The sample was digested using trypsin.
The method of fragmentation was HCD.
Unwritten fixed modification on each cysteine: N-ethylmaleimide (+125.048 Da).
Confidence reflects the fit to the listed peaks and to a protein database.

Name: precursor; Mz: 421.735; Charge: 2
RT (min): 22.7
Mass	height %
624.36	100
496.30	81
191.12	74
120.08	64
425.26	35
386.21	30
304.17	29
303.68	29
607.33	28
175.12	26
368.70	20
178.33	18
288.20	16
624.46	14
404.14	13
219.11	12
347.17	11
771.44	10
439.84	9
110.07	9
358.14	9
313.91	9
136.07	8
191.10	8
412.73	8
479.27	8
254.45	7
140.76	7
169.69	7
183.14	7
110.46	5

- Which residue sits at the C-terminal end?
  R (arginine).

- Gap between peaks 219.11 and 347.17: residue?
  Gap of 128.06 observed, consistent with residue mass 128.06 for glutamine (Q).

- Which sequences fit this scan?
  {"AFQAHIR": "99%"}

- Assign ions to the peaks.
  624.36: y5, 496.30: y4, 191.12: a2, 120.08: F immonium, 425.26: y3, 386.21: y6++, 304.17: y5-NH3++, 607.33: y5-NH3, 175.12: y1, 288.20: y2, 219.11: b2, 347.17: b3, 110.07: H immonium, 412.73: prec-H2O++, 479.27: y4-NH3

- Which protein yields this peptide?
  ATP-dependent RNA helicase (RHTO0S_08e08152g, A0A061B281, Rhodotorula toruloides), residues 828 to 834 (not unique: other genes encoding it, 2).

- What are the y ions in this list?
  y1, y2, y3, y4, y5 and y6.

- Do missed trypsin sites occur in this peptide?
  Missed sites: 0.

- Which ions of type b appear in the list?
  b2 and b3.